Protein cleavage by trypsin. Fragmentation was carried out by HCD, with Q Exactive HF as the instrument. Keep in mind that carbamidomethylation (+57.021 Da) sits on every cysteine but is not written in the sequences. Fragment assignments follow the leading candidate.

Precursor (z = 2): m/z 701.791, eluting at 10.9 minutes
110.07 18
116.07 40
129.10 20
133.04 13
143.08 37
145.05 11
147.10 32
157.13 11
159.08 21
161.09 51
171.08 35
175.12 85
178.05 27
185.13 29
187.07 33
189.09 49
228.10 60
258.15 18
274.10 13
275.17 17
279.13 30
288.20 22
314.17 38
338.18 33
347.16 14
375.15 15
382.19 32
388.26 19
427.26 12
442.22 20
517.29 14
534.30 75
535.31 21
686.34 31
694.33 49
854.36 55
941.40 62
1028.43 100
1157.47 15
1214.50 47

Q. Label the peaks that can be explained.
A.
ion	m/z
y8	1028.43
y1	175.12
y4	534.30
y7	941.40
b3-18	228.10
y6	854.36
a2	161.09
b2	189.09
y5	694.33
y10	1214.50
b2-18	171.08
internal-GE	187.07
y2	338.18
internal-TG	159.08
y9	1157.47
b4	375.15
immonium C(cam)	133.04
internal-GES	274.10

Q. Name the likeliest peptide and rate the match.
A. STGESSCCPVYR
Conf.: almost certain, 99%

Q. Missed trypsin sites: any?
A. It has none.

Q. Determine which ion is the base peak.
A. m/z: 1028.43 | Ion: y8 | Description: the last 8 residues (SSCCPVYR), charge 1+

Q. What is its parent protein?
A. Pherophorin domain-containing protein (CHLRE_11g468800v5, A0A2K3D874), residues 197 to 208.

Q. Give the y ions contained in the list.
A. y1, y2, y4, y5, y6, y7, y8, y9 and y10.